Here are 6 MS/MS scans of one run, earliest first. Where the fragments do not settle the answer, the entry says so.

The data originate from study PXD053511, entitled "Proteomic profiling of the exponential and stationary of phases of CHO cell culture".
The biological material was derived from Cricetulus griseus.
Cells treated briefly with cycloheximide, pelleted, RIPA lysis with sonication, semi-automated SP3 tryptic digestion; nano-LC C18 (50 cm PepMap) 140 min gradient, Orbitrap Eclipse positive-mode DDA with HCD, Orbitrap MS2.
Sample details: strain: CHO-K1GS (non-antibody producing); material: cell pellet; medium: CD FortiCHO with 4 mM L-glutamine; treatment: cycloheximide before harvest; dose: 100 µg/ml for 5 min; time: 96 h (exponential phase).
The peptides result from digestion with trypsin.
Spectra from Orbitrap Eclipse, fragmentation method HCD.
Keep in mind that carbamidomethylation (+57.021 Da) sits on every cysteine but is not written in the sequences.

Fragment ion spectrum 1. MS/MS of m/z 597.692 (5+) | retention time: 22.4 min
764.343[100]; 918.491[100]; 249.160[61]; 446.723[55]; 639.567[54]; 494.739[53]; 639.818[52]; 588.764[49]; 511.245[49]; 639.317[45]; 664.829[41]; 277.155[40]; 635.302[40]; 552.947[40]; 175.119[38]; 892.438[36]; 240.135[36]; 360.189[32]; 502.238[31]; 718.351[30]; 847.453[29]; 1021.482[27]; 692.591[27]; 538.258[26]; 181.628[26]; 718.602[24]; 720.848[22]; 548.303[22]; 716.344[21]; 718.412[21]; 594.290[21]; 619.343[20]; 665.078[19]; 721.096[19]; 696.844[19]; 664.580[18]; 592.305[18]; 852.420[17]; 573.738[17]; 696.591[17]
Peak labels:
y1 175.119
y6(2+) 360.189
y9(2+) 494.739
y10(2+) 538.258
y13(2+) 716.344
y15(3+) 552.947
p-NH3(5+) 594.290
Best match: NSQTPQKDDSNLPKDQLSPGDGHHVNR
Reliability: tentative, 60%
Other possibilities: n/a
Probable co-eluting peptide: YLAEVASGEKK/2 at m/z 597.82, with b2 277.155, y5 548.303, y6 619.343, y7 718.412, y8 847.453, y9 918.491

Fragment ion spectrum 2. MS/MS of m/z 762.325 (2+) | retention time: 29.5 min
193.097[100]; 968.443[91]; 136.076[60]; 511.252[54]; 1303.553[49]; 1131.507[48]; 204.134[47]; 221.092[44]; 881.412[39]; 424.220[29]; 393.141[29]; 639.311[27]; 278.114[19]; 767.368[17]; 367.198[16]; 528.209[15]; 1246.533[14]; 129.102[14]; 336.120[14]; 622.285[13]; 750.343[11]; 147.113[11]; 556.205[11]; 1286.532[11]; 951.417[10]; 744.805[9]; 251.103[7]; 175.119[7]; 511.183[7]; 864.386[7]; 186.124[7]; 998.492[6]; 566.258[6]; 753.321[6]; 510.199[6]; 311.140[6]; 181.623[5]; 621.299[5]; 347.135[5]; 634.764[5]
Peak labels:
y1 175.119
y9 881.412
y10 968.443
b4 556.205
y9-NH3 864.386
y10-NH3 951.417
a4 528.209
p-H2O(2+) 753.321
Best match: (ac)-MMNHSMSSGSGSLR
Reliability: tentative, 60%
Other possibilities: n/a

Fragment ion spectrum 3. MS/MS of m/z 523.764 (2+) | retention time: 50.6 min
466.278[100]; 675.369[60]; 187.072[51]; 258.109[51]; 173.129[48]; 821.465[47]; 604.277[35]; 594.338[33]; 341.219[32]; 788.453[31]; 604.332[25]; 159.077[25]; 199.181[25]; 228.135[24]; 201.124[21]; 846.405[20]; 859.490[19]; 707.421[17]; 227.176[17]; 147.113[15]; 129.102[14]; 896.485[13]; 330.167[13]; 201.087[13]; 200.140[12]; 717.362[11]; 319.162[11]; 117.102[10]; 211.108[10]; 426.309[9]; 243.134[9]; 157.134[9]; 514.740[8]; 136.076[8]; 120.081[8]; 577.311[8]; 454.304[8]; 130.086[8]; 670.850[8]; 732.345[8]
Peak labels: none made
Best match: no peptide assigned
A peptide near this m/z would explain some peaks: DAALATALGDK/2 at m/z 523.28, with y1 147.113, b2 187.072, b3 258.109, y3 319.162, y6 604.332, y7 675.369, y8 788.453, y9 859.490

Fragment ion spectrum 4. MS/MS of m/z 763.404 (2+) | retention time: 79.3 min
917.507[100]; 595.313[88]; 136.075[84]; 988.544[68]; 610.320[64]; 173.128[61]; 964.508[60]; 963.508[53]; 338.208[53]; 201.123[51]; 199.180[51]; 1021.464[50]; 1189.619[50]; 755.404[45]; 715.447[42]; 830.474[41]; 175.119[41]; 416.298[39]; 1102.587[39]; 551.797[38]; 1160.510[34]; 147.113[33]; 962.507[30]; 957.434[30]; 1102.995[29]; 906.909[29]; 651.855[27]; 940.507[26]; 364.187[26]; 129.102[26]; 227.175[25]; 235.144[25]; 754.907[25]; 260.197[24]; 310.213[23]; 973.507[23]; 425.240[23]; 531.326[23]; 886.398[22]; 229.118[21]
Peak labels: none made
Best match: no confident match

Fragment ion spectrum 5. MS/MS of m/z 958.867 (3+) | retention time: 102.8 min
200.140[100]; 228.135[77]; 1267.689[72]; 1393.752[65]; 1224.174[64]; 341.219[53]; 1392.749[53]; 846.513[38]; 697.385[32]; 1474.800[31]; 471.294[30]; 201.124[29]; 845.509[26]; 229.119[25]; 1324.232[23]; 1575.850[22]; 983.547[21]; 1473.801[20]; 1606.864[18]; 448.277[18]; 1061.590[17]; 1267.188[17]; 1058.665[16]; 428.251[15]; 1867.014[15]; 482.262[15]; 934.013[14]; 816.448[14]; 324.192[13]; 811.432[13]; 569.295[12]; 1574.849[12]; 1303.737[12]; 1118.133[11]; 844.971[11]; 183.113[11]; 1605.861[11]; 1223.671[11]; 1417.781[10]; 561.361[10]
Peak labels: none made
Best match: none found
A peptide near this m/z would explain some peaks: NLISPDLGVVFLNVPENLKNPEPNIK/3 at m/z 958.53, with b2 228.135, b3 341.219, b4 428.251, y4 471.294, y6 697.385, y7 811.432, y12 1392.749, y14 1605.861

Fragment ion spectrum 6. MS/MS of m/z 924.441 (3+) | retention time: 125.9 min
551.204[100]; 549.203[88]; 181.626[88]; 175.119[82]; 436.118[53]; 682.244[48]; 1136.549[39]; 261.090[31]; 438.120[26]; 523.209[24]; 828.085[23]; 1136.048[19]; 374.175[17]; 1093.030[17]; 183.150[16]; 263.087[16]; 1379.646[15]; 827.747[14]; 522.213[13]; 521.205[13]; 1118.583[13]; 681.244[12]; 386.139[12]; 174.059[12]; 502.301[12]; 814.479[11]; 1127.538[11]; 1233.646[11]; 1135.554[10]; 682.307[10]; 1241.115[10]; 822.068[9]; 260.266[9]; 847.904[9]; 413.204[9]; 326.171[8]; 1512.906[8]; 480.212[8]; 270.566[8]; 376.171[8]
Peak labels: none made
Best match: no reliable match